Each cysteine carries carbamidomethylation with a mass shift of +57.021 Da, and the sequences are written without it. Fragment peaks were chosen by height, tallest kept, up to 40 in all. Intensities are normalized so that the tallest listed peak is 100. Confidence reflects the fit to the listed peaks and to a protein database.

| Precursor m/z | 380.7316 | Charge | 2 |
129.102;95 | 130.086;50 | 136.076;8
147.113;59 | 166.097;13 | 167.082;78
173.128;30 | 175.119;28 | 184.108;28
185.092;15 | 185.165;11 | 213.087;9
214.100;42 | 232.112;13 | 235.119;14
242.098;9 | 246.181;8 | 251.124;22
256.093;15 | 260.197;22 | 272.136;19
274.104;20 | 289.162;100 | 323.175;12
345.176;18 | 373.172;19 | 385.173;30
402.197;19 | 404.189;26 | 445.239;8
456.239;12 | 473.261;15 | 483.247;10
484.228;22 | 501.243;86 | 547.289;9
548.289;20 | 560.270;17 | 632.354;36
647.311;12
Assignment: KGTDVLK
Match confidence: 0.99
Modifications: none
Calculated mass: 759.4491 Da
Error: -0.5 ppm
Share of listed intensity explained: 35%
Cleavages seen: 4 of 6
From protein: 2-Hydroxyacid oxidase 1 (Hao1, Q9WU19)
Position in protein: 296-302
Organism: Mus musculus
Residues the ladder does not order: G2-D4
Matched peaks: y1 (147.113); y2 (260.197); y6 (632.354); b4 (402.197); y1-18 (129.102); y1-17 (130.086); b4-17 (385.173); b5-18 (483.247); int. GTD-18 (256.093); int. GTD (274.104); int. GTDV (373.172)

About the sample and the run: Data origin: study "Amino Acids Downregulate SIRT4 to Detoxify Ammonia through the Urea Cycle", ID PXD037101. Sample organism: Mus musculus. Recorded for this sample: material: liver; extract: carbamyl-lysine peptide immunoenrichment. Proteins were cut into peptides with trypsin. Data were collected with HCD fragmentation on Orbitrap Fusion Lumos.